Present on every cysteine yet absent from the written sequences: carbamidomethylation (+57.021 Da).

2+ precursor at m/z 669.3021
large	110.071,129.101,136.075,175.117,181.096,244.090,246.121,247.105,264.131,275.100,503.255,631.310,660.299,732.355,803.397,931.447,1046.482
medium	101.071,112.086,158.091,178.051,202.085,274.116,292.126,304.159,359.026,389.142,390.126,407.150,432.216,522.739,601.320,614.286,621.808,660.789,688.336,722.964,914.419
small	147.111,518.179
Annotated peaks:
- 732.355: y6
- 1046.482: y9
- 660.299: prec-H2O²⁺
- 803.397: y7
- 503.255: y4
- 136.075: Imm-Y
- 175.117: y1
- 631.310: y5
- 244.090: DQ internal
- 264.131: a2
- 931.447: y8
- 275.100: b2-NH3
- 389.142: b3-H2O
- 390.126: b3-NH3
- 914.419: y8-NH3
- 432.216: y3
- 660.789: prec-NH3²⁺
- 292.126: b2
- 407.150: b3
- 101.071: a1
- 274.116: b2-H2O
- 304.159: y2
- 614.286: y5-NH3
- 158.091: y1-NH3
- 112.086: Imm-R-NH3
- 518.179: b4-NH3
Candidates:
- QYDQATQAQER	confident
Elemental formula: C54H84N18O22
Calculated mass: 1336.6008 Da
Precursor mass error: -8.3 ppm
Share of listed intensity explained: 70%
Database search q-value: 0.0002
Protein's organism: Streptomyces coelicolor

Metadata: Source species: Streptomyces coelicolor A3(2). Conditions of this sample: strain: A3(2); material: 70S ribosome fraction; genotype: wild type; treatment: untreated. The proteins were cleaved with trypsin. Instrument = Q Exactive; fragmentation = HCD.